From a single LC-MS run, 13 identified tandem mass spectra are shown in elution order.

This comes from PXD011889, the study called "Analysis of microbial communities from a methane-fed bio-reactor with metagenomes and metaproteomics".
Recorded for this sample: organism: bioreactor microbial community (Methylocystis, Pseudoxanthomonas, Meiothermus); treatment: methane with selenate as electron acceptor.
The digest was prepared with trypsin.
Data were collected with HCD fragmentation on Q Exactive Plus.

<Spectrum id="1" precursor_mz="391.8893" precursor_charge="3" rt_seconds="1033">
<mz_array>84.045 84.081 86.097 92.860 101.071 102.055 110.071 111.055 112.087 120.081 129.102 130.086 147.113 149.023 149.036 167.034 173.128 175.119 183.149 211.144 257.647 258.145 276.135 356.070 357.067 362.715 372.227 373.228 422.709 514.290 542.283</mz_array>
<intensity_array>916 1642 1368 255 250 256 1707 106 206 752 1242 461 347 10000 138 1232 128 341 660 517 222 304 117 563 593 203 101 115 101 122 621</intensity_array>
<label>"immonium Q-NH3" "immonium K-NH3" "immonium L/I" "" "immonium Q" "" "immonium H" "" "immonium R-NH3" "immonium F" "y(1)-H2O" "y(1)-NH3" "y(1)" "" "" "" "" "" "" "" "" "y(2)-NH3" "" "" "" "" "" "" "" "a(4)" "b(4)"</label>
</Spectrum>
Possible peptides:
- RFTHPLFQK	fairly confident
Modifications: none | Formula: C56H84N16O12 | Monoisotopic mass: 1172.6455 Da | Explained intensity: 39% | Neutral mass: 1172.646 Da

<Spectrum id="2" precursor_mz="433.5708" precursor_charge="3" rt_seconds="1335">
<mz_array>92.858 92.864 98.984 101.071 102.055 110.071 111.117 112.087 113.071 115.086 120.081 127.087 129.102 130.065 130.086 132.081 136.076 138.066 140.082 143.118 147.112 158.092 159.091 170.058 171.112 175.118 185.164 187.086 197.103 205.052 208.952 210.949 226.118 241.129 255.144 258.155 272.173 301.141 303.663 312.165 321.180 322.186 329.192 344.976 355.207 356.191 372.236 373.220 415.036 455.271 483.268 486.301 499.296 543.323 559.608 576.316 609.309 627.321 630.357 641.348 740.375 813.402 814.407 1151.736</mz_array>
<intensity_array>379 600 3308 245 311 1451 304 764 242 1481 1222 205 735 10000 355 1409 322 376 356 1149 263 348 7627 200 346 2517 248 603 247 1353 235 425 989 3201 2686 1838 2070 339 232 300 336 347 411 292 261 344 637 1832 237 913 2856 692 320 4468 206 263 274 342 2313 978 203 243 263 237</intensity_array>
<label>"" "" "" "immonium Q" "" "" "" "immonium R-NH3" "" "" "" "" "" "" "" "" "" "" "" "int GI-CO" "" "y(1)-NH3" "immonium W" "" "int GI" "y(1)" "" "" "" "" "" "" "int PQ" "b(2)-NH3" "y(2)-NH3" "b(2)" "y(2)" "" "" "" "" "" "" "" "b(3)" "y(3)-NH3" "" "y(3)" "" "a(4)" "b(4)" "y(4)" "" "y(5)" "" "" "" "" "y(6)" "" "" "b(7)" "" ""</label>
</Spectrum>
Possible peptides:
- TRPQWSGITPR	confident
Modifications: none | Formula: C57H91N19O16 | Monoisotopic mass: 1297.6891 Da | Explained intensity: 53% | Neutral mass: 1297.691 Da

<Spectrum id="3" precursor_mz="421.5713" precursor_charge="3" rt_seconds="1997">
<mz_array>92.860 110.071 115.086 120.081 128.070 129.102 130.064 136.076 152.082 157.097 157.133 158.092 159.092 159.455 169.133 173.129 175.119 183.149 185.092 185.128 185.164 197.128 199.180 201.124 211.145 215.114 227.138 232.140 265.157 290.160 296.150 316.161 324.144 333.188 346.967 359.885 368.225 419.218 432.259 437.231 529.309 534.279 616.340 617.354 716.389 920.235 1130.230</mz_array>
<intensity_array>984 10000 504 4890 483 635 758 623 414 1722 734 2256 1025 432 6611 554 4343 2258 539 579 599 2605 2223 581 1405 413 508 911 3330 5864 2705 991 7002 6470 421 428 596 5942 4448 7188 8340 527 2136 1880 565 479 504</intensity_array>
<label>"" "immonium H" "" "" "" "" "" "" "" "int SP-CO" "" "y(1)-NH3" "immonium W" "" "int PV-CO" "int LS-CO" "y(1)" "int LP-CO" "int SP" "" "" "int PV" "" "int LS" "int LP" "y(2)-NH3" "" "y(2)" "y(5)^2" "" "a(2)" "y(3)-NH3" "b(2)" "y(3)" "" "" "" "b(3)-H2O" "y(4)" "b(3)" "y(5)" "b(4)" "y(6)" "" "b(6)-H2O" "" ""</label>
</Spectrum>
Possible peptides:
- HWLPLSPVTGR	confident
Modifications: none | Formula: C59H91N17O14 | Monoisotopic mass: 1261.6931 Da | Explained intensity: 78% | Neutral mass: 1261.692 Da

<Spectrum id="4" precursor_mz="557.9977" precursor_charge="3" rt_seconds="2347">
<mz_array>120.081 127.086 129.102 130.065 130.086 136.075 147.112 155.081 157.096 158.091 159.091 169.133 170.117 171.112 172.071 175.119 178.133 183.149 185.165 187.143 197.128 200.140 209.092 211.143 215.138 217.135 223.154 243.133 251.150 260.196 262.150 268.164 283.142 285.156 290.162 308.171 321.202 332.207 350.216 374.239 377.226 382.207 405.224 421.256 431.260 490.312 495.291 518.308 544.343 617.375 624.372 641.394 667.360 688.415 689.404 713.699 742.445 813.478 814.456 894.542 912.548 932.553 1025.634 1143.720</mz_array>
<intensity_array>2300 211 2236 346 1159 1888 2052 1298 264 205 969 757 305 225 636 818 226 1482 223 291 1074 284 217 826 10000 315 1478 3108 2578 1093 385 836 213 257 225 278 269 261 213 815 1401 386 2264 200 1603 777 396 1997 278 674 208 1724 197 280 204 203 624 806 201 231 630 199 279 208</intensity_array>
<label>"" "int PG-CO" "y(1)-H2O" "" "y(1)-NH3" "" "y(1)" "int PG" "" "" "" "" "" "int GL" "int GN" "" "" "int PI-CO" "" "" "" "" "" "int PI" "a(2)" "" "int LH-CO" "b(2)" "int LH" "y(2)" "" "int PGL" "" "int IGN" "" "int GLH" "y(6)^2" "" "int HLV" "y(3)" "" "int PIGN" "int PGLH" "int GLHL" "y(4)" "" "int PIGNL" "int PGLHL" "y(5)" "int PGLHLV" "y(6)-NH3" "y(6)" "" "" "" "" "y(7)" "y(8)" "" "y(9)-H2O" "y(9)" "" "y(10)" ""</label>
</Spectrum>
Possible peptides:
- IEPGLHLVATPIGNLK	confident
Modifications: none | Formula: C77H130N20O21 | Monoisotopic mass: 1670.9719 Da | Explained intensity: 74% | Neutral mass: 1670.971 Da

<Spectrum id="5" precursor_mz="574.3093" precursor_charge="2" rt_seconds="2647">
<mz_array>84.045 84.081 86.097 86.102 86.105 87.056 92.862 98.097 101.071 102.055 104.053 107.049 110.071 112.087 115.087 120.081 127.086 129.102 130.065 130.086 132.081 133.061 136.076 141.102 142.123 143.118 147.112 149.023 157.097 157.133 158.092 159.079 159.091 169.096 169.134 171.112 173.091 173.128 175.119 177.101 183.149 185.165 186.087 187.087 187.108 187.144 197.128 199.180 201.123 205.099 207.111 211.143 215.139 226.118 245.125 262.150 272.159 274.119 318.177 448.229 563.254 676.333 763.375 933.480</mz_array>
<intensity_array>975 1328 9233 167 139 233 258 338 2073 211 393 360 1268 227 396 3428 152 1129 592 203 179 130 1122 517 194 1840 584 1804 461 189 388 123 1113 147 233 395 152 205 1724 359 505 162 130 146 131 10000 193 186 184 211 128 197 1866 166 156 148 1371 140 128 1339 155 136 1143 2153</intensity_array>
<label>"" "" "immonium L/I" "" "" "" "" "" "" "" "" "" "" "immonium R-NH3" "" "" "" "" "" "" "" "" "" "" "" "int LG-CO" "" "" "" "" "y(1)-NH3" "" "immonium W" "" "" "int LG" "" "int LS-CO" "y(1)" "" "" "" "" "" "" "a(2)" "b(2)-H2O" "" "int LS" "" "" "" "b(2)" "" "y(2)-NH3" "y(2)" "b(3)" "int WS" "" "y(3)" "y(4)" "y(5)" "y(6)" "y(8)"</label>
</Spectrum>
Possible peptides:
- TLGLSLDWSR	confident
Modifications: none | Formula: C51H82N14O16 | Monoisotopic mass: 1146.6033 Da | Explained intensity: 61% | Neutral mass: 1146.604 Da

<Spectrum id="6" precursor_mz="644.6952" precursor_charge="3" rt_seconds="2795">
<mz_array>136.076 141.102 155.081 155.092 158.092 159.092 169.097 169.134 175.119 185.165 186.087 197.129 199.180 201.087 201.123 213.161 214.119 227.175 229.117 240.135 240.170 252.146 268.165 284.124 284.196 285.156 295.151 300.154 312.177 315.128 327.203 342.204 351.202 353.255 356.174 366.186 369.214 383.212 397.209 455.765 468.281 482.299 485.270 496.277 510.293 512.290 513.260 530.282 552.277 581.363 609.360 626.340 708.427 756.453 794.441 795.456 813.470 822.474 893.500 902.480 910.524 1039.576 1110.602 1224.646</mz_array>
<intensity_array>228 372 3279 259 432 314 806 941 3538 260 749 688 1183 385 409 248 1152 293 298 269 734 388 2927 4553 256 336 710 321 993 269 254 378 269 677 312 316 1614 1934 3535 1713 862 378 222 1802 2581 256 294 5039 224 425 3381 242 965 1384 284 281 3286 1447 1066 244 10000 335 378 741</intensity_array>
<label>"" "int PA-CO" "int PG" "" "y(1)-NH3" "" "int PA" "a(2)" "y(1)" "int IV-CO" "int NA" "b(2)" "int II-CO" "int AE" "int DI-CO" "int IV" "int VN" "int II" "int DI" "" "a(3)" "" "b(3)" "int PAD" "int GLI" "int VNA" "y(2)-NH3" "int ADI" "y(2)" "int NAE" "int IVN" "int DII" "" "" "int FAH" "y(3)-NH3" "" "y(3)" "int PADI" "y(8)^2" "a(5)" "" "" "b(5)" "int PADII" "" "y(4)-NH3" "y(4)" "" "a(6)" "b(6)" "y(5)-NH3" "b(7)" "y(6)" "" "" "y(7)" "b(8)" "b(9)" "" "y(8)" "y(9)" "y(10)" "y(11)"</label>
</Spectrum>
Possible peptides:
- VPADIIVNAEPGLIFAHR	confident
Modifications: none | Formula: C89H142N24O24 | Monoisotopic mass: 1931.0629 Da | Explained intensity: 92% | Neutral mass: 1931.064 Da

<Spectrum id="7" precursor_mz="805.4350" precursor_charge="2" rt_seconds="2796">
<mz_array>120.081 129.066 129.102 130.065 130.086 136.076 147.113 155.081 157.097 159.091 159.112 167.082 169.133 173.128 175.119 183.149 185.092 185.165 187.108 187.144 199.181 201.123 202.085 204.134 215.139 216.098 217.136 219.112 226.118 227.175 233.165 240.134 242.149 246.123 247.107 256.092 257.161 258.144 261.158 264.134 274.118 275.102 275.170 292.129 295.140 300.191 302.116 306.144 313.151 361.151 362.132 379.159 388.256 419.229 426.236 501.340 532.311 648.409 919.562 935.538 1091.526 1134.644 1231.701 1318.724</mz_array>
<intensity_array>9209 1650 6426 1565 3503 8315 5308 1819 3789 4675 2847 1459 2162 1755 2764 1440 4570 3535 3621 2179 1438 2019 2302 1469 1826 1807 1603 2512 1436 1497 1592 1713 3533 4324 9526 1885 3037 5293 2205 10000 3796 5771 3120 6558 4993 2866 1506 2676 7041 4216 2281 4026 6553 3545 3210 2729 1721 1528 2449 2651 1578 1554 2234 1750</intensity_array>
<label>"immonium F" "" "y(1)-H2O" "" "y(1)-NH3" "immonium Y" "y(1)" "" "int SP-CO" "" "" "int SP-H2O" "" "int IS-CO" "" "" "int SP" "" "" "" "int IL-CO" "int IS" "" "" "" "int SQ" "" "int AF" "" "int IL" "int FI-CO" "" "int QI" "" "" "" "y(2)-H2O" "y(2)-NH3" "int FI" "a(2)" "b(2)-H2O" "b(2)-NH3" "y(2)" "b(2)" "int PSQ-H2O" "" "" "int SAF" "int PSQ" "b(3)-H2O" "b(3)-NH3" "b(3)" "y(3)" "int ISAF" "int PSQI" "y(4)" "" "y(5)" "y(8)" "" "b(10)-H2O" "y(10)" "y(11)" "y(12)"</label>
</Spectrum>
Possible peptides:
- QYSPSQISAFILQK	confident
Modifications: none | Formula: C74H116N18O22 | Monoisotopic mass: 1608.8512 Da | Explained intensity: 71% | Neutral mass: 1608.855 Da

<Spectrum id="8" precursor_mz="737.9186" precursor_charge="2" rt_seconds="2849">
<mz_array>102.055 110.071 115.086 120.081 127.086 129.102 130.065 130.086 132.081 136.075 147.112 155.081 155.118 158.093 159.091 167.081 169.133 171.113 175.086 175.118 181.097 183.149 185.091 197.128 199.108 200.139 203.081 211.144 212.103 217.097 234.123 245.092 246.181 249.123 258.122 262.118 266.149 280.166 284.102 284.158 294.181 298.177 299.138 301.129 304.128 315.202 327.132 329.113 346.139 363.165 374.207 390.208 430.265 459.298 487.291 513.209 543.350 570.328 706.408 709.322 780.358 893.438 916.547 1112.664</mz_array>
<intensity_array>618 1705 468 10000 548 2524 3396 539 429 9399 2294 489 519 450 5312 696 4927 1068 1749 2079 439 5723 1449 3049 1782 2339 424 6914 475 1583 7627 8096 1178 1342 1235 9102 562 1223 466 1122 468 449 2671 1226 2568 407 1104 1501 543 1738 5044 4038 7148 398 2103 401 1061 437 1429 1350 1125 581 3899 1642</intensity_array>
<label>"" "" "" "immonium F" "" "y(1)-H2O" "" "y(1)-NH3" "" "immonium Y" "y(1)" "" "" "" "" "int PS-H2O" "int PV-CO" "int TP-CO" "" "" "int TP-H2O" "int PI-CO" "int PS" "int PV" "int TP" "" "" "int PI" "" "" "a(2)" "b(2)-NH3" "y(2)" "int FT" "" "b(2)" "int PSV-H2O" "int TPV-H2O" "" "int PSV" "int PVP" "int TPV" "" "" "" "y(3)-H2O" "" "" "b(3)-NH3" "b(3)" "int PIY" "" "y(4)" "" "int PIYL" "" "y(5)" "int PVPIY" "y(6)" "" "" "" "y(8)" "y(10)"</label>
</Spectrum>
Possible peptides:
- NFTPVPIYLPSVK	confident
Modifications: none | Formula: C72H111N15O18 | Monoisotopic mass: 1473.8232 Da | Explained intensity: 72% | Neutral mass: 1473.823 Da

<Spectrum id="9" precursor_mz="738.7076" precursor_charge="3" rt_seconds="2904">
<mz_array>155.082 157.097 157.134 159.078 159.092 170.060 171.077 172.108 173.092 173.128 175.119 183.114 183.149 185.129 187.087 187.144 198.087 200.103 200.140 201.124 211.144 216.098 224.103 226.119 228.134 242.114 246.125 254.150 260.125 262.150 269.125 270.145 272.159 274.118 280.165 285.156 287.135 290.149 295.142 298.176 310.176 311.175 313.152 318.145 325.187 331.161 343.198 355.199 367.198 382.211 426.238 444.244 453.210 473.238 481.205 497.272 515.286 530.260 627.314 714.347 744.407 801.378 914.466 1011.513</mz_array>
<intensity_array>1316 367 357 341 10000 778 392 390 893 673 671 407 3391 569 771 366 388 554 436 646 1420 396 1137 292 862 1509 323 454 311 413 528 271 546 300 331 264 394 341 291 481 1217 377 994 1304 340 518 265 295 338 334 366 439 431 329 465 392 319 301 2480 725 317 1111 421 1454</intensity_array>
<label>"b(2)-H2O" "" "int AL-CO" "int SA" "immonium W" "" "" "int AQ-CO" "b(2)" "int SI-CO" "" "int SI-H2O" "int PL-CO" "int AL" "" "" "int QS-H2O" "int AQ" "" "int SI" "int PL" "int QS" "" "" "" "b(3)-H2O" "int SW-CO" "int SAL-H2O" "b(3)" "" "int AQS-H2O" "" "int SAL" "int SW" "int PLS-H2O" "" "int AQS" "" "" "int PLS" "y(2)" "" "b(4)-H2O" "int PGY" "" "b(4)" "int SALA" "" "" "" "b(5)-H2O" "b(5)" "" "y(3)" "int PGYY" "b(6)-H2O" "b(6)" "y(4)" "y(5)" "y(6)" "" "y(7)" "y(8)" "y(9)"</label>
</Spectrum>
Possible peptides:
- ATSALAQSISSWPLSSPGYYK	confident
Modifications: none | Formula: C101H152N24O32 | Monoisotopic mass: 2213.1004 Da | Explained intensity: 80% | Neutral mass: 2213.101 Da

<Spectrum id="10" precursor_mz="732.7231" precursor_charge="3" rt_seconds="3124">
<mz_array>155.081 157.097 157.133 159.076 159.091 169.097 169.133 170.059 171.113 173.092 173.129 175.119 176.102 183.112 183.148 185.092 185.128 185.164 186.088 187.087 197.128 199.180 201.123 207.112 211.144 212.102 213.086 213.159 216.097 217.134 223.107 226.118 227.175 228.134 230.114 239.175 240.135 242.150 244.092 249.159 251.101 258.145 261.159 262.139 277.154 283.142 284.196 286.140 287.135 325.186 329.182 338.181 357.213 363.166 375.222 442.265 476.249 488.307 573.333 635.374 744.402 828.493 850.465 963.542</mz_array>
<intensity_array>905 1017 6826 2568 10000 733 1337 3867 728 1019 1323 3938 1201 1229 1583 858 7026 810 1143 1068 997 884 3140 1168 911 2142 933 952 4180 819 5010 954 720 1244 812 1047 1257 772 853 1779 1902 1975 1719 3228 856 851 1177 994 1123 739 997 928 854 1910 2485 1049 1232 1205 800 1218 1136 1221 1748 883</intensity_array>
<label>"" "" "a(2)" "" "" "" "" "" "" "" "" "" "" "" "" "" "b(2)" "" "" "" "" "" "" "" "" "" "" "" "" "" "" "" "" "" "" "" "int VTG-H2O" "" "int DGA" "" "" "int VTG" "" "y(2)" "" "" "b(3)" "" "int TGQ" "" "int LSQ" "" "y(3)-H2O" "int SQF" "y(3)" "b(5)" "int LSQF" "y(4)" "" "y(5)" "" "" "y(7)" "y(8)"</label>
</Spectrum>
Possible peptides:
- ALVTGVTGQDGAYLSQFLLDK	fairly confident
Modifications: none | Formula: C99H158N24O32 | Monoisotopic mass: 2195.1474 Da | Explained intensity: 33% | Neutral mass: 2195.147 Da

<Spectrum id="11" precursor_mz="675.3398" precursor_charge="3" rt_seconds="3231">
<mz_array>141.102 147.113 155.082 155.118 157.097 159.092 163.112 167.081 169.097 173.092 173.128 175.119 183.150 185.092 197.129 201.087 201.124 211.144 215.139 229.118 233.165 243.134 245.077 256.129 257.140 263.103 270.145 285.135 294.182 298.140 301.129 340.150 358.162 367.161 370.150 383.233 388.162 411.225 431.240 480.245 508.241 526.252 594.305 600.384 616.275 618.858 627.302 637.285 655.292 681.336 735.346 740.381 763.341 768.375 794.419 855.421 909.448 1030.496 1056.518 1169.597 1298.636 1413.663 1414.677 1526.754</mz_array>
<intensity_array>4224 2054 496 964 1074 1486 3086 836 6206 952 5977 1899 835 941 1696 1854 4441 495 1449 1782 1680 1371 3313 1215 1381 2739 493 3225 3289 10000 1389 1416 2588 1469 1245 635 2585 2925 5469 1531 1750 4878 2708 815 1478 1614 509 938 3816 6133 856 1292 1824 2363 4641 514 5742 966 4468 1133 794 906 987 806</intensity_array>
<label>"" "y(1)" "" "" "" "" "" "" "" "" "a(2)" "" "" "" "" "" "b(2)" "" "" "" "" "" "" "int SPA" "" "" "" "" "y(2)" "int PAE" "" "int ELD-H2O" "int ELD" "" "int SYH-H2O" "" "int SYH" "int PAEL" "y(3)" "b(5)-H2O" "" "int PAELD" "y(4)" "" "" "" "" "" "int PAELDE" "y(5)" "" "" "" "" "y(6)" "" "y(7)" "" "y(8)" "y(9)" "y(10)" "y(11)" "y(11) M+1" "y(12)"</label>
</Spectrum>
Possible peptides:
- LSPAELDELFDLSYHFK	confident
Modifications: none | Formula: C95H138N20O29 | Monoisotopic mass: 2022.9939 Da | Explained intensity: 57% | Neutral mass: 2022.998 Da

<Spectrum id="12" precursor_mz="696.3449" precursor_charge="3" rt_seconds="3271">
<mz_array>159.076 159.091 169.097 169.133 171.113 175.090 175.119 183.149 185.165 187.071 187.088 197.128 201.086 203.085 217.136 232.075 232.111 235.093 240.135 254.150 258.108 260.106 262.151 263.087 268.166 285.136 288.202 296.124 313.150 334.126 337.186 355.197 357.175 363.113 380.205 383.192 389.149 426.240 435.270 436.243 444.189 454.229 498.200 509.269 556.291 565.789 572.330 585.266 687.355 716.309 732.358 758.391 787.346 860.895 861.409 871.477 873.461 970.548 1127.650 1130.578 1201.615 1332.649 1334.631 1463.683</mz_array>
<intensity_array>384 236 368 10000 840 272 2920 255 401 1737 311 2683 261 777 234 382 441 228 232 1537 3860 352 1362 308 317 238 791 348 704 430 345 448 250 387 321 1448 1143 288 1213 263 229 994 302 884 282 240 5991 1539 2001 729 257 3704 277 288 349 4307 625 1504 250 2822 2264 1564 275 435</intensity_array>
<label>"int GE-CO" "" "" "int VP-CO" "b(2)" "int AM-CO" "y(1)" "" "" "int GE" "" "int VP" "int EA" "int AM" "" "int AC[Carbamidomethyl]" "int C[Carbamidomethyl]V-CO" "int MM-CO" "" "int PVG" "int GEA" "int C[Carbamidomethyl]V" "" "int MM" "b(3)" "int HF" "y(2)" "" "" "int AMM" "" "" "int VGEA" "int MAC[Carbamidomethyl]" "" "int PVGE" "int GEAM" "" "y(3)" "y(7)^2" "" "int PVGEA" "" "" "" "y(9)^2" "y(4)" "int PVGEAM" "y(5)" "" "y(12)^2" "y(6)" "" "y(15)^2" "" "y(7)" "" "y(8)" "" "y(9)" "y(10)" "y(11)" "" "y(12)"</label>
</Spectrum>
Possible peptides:
- AVPVGEAMMAC[Carbamidomethyl]VLADHFLR	confident
Modifications: carbamidomethylation on C11 | Formula: C91H147N25O25S3 | Monoisotopic mass: 2086.0162 Da | Explained intensity: 86% | Neutral mass: 2086.013 Da

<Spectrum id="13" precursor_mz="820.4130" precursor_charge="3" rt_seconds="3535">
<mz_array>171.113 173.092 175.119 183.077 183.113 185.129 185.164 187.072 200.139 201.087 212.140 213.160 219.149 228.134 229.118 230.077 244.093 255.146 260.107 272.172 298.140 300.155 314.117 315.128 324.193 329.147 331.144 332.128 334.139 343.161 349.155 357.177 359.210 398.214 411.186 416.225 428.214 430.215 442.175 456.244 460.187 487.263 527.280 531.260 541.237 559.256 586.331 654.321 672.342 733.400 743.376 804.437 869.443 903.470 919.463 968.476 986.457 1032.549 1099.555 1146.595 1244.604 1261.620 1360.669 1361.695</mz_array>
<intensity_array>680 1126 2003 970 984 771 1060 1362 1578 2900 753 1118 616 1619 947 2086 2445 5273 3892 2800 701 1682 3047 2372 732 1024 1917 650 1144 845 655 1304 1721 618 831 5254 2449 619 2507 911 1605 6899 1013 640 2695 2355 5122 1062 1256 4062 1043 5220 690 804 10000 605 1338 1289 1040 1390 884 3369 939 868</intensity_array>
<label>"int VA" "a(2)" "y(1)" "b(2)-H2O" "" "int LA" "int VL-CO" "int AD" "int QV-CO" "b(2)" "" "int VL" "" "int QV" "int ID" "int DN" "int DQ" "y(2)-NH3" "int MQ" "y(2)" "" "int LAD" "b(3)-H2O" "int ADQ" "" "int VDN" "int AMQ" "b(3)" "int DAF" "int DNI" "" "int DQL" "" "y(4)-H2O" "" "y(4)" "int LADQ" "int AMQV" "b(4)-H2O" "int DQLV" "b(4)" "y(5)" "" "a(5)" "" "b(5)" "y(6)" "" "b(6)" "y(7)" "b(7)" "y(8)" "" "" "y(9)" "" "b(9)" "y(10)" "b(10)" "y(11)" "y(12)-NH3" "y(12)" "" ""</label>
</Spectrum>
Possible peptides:
- EAMQVLADQLVDNIDAFVAGSPR	confident
Modifications: none | Formula: C106H171N29O36S | Monoisotopic mass: 2458.2162 Da | Explained intensity: 87% | Neutral mass: 2458.217 Da